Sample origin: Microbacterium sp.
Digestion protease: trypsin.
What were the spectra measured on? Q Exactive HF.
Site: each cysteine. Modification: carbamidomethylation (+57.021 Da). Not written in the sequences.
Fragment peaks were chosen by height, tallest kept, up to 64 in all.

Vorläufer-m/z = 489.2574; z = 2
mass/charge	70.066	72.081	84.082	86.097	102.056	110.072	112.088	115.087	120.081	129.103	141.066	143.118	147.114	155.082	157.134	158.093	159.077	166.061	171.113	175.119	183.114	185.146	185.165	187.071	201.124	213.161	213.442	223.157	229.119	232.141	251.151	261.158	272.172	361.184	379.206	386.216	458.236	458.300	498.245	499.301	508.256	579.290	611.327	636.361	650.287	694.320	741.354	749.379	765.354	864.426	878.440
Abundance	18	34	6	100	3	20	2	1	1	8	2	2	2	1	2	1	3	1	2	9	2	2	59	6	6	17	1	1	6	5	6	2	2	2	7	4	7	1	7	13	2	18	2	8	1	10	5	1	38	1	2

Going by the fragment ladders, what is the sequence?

With a charge of 2+, the precursor at m/z 489.2574 amounts to 976.500 Da as a neutral molecule.

The y-ion series, read from the C-terminus, with a start of 19.018 (water plus a proton):
y1 175.119: +156.101 = R
y3 379.206: +204.087 = perhaps F + G (order unknown)
y4 508.256: +129.050 = E
y5 579.290: +71.034 = A
y6 694.320: +115.030 = perhaps D
y7 765.354: +71.034 = A
y8 878.440: +113.086 = L/I
Between the last y ion and the whole peptide (MH+): 99.07 = V

Combined: VLA[115.030 Da]AE[204.087 Da]R. These steps give only the mass of each gap. L = Leu or Ile.

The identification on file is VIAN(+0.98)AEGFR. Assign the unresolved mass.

N(+0.98) weighs 115.027, for the gap of 115.030.
GF weighs 204.090, for the gap of 204.087.
Calculated mass 976.498 Da; observed 976.500 Da.

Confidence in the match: very high, 99%
Peak assignments: 175.119 is y1; 379.206 is y3; 508.256 is y4; 579.290 is y5; 694.320 is y6; 765.354 is y7; 878.440 is y8; 213.161 is b2; 158.093 is y1-17; 185.165 is a2; 159.077 is AN(+0.98)-28 internal; 187.071 is AN(+0.98) internal; 72.081 is imm(V); 86.097 is imm(L/I); 102.056 is imm(E); 112.088 is imm(R-17); 120.081 is imm(F)